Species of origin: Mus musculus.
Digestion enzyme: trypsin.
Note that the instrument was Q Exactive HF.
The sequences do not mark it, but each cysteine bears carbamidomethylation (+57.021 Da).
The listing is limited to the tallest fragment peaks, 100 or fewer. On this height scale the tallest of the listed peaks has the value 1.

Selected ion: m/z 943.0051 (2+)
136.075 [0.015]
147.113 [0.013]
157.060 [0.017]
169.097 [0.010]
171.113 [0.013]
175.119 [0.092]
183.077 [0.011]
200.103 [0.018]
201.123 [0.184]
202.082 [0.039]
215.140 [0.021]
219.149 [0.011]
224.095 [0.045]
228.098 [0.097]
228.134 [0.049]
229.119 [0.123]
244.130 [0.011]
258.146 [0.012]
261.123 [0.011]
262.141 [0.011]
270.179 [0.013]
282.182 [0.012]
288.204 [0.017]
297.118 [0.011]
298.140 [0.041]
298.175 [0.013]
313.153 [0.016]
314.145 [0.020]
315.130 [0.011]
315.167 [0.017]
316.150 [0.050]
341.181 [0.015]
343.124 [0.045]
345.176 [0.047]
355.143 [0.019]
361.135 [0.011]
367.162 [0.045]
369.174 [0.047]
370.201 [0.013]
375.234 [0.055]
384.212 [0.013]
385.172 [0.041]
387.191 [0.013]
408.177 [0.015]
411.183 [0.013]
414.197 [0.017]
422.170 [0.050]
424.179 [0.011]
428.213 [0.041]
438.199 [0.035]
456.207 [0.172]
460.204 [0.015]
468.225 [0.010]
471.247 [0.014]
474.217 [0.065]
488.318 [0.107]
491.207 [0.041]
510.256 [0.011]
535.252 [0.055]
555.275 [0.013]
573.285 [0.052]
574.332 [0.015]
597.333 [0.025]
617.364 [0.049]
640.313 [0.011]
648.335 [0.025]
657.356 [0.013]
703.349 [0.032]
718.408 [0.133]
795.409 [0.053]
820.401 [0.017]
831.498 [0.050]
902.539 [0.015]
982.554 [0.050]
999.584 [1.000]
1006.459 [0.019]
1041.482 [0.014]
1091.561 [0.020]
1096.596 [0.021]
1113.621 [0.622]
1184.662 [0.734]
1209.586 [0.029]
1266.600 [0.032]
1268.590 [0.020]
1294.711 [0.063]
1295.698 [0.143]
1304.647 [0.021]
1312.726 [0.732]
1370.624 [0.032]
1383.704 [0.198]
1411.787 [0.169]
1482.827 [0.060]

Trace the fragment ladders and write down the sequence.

The neutral mass is 1883.996 Da for the 2+ precursor at m/z 943.0051.

y series | from C-terminus | start H2O + H+ (19.018):
y1 175.119: +156.101 = R
y2 288.204: +113.085 = L/I
y3 375.234: +87.030 = S
y4 488.318: +113.084 = L/I
y5 617.364: +129.046 = E
y6 718.408: +101.044 = T
y7 831.498: +113.090 = L/I
y8 902.539: +71.041 = A
y9 999.584: +97.045 = P
y10 1113.621: +114.037 = N
y11 1184.662: +71.041 = A
y12 1312.726: +128.064 = Q
y13 1411.787: +99.061 = V
y14 1482.827: +71.040 = A
How far from the last y ion to MH+? 402.18 = a stretch of undetermined residues

b ions: N-terminus first, starting mass one proton (1.007):
b2 229.119: +228.112 = possibly D + L/I, or E + V, or M + P
b3 316.150: +87.031 = S
b5 474.217: +158.067 = possibly A + S, or G + T
b6 573.285: +99.068 = V

b 316.150 plus y 1482.827 differs from the neutral mass plus two protons by 87.03 = S

These steps get as far as [228.112]SSAVQANPALTELSLR, leaving the gaps open. Read L as L or I.

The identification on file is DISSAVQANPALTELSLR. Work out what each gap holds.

DI weighs 228.111, for the gap of 228.112.
Total: 1883.995 Da calculated, 1883.996 Da from the precursor.

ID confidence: 99%
Fragment assignments:
- 169.097: PA internal
- 171.113: AV internal
- 175.119: y1
- 200.103: QA internal
- 201.123: a2
- 215.140: LT internal
- 228.134: VQ internal
- 229.119: b2
- 258.146: SAV internal
- 282.182: PAL internal
- 288.204: y2
- 298.140: b3-H2O
- 314.145: QAN internal
- 316.150: b3
- 345.176: SSAV internal
- 375.234: y3
- 385.172: b4-H2O
- 456.207: b5-H2O
- 474.217: b5
- 488.318: y4
- 555.275: b6-H2O
- 573.285: b6
- 617.364: y5
- 718.408: y6
- 831.498: y7
- 902.539: y8
- 982.554: y9-NH3
- 999.584: y9
- 1096.596: y10-NH3
- 1113.621: y10
- 1184.662: y11
- 1294.711: y12-H2O
- 1295.698: y12-NH3
- 1312.726: y12
- 1411.787: y13
- 1482.827: y14